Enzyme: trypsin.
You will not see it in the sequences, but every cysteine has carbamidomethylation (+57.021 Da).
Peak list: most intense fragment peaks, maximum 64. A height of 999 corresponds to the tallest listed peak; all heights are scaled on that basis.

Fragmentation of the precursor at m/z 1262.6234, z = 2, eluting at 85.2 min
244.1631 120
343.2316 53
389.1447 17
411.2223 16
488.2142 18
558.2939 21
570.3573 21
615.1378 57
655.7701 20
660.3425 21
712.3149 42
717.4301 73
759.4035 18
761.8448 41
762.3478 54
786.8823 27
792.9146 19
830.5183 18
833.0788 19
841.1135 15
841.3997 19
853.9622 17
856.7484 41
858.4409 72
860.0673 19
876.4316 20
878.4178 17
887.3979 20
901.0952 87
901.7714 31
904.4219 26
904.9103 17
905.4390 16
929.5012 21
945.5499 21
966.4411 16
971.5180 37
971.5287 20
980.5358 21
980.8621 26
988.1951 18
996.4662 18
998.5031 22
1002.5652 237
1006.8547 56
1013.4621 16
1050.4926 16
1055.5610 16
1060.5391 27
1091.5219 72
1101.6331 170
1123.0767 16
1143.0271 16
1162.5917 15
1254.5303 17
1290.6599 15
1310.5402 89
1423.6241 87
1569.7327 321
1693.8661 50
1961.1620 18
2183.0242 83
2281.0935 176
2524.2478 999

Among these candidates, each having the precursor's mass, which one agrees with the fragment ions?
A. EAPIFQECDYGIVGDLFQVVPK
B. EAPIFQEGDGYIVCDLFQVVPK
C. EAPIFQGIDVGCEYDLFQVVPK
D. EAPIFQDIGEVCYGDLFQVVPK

Choice A, EAPIFQECDYGIVGDLFQVVPK. For the b and y ions, the match counts are 14 for A, 10 for B, 10 for C and 11 for D.

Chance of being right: 98%
Fragment ions: y2 at 244.1631; y3 at 343.2316; b4 at 411.2223; b5 at 558.2939; y5 at 570.3573; y6 at 717.4301; y7 at 830.5183; y8 at 945.5499; y9 at 1002.5652; y10 at 1101.6331; y20++ at 1162.5917; b11 at 1310.5402; b12 at 1423.6241; b20 at 2281.0935; parent at 2524.2478